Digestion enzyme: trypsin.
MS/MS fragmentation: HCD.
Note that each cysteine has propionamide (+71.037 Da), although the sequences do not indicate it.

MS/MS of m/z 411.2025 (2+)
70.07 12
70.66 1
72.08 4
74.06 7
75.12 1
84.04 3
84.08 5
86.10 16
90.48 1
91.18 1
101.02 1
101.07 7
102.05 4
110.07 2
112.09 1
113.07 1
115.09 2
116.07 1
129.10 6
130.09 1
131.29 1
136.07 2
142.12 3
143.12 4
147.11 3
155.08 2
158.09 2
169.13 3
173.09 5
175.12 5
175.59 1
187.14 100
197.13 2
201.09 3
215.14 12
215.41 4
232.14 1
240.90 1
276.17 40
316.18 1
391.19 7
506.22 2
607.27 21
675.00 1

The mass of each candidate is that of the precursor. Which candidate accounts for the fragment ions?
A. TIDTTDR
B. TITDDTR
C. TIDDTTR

Answer: B
b and y ions matched: 4 for A, 7 for B and 4 for C.

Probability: 99%
Peak annotations:
mz,ion
74.06,a1
86.10,immonium L/I
112.09,immonium R-NH3
158.09,y1-NH3
175.12,y1
187.14,a2
197.13,b2-H2O
215.14,b2
276.17,y2
316.18,b3
391.19,y3
506.22,y4
607.27,y5